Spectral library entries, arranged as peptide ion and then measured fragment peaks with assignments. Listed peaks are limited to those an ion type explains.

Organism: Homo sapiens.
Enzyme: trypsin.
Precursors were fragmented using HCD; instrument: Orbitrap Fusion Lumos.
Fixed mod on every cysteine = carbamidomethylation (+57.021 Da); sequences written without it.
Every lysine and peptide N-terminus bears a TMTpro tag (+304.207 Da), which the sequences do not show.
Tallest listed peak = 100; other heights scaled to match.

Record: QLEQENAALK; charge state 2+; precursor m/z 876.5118
305.214;37 <intact tag>,
405.279;18 <a1>,
433.274;83 <b1>,
451.321;100 <y1>,
546.358;33 <b2>,
564.405;42 <y2>,
635.442;42 <y3>,
675.401;31 <b3>,
706.478;16 <y4>,
803.460;17 <b4>,
820.521;18 <y5>,
932.501;27 <b5>,
933.505;30 <b5 13C>,
1046.545;17 <b6>,
1077.623;12 <y7>,
1117.582;19 <b7>,
1188.620;16 <b8>
How sure: near certain

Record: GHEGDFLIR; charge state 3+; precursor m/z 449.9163
110.072;74 <imm(H)>,
120.081;18 <imm(F)>,
158.093;6 <y1-NH3>,
175.119;40 <y1>,
233.165;4 <int(FL-CO)>,
235.108;3 <int(DF-CO)>,
239.114;2 <int(HE-CO)>,
250.152;40 <b2++>,
261.160;4 <int(FL)>,
263.103;3 <int(DF)>,
267.109;3 <int(HE)>,
271.177;13 <y2-NH3>,
284.088;4 <int(EGD-H2O)>,
288.203;14 <y2>,
302.099;3 <int(EGD)>,
305.215;4 <intact tag>,
314.673;12 <b3++>,
320.125;11 <int(GDF)>,
334.242;7 <a1>,
343.184;8 <b4++>,
362.237;100 <b1>,
384.261;5 <y3-NH3>,
391.692;5 <b5-H2O++>,
400.697;34 <b5++>,
401.288;16 <y3>,
433.209;6 <int(GDFL)>,
443.913;3 <prec-H2O+++>,
471.301;17 <a2>,
474.231;7 <b6++>,
493.757;6 <y8++>,
499.296;36 <b2>,
531.330;3 <y4-NH3>,
548.356;56 <y4>,
663.383;14 <y5>,
720.404;59 <y6>,
800.387;3 <b5>,
831.436;10 <y7-H2O>,
849.447;44 <y7>,
986.505;4 <y8>
How sure: near certain

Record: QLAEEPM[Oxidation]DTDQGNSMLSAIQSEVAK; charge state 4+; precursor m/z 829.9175
198.087;3 <int(QS-H2O)>,
199.071;2 <int(DT-H2O)>,
216.097;3 <int(QS)>,
217.081;4 <int(DT)>,
242.150;4 <int(IQ)>,
245.095;5 <int(PM[Oxidation])>,
272.160;2 <int(LSA)>,
305.214;3 <intact tag>,
327.130;3 <int(TDQ-H2O)>,
345.140;4 <int(TDQ)>,
360.122;9 <int(PM[Oxidation]D)>,
433.273;12 <b1>,
451.320;41 <y1>,
461.170;3 <int(PM[Oxidation]DT)>,
474.278;3 <y6-H2O++>,
522.357;63 <y2>,
546.357;14 <b2>,
576.197;7 <int(PM[Oxidation]DTD)>,
617.395;20 <b3>,
621.426;28 <y3>,
704.256;5 <int(PM[Oxidation]DTDQ)>,
746.437;31 <b4>,
750.468;12 <y4>,
837.500;22 <y5>,
847.484;8 <a5>,
875.479;100 <b5>,
947.548;4 <y6-H2O>,
948.534;4 <y6-NH3>,
965.559;12 <y6>,
1078.642;4 <y7>,
1119.566;5 <b7>,
1234.593;4 <b8>,
1236.711;3 <y9>,
1335.640;3 <b9>,
1450.667;6 <b10>,
1578.729;3 <b11>
How sure: near certain